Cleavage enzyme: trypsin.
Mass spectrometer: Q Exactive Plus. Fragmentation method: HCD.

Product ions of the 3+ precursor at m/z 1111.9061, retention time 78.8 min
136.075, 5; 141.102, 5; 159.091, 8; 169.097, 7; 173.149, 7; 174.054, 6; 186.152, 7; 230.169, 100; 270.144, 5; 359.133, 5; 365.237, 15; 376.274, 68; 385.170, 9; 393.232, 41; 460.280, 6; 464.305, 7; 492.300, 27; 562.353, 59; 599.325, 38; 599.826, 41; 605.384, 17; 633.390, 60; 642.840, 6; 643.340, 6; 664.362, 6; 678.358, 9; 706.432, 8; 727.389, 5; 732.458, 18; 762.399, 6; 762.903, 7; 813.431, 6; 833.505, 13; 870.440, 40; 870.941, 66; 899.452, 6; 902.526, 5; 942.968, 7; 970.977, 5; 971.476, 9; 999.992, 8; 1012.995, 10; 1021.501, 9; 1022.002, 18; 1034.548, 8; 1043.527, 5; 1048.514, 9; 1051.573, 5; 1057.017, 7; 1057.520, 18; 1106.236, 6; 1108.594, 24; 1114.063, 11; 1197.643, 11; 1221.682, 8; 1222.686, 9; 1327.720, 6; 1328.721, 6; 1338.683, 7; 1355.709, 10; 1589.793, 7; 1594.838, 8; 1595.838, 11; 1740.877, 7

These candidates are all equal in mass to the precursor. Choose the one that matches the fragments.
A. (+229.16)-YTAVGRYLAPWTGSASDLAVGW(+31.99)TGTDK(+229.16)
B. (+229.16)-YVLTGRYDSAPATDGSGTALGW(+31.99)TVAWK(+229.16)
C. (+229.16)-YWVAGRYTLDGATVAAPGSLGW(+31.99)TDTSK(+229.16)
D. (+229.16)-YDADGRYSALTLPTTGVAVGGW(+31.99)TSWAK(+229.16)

Choice B, (+229.16)-YVLTGRYDSAPATDGSGTALGW(+31.99)TVAWK(+229.16). b and y ions with a match: 2 for A, 24 for B, 2 for C and 3 for D.

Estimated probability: 90%
Labelled peaks: {"y1": 376.274, "y2": 562.353, "y3": 633.390, "y4": 732.458, "y5": 833.505, "y6": 1051.573, "y7": 1108.594, "y8": 1221.682, "y13": 1594.838, "b1": 393.232, "b2": 492.300, "b3": 605.384, "b4": 706.432, "b6^2": 460.280, "b8": 1197.643, "b8^2": 599.325, "b9^2": 642.840, "b10": 1355.709, "b10^2": 678.358, "b12^2": 762.399, "b14^2": 870.440, "b17^2": 970.977, "b18^2": 1021.501, "b19^2": 1057.017, "y6-17": 1034.548, "b6-17": 902.526, "b10-17": 1338.683, "b18-17^2": 1012.995, "b19-17^2": 1048.514, "a1": 365.237, "a2": 464.305, "a10": 1327.720, "prec-17^3": 1106.236, "AP-28 internal": 141.102, "AP internal": 169.097, "PAT internal": 270.144, "PATD internal": 385.170, "Y immonium": 136.075, "W immonium": 159.091, "intact tag": 230.169, "b8^2 iso1": 599.826, "b9^2 iso1": 643.340, "b12^2 iso1": 762.903, "b14^2 iso1": 870.941, "b17^2 iso1": 971.476, "b18^2 iso1": 1022.002, "y8 iso1": 1222.686, "a10 iso1": 1328.721, "y13 iso1": 1595.838}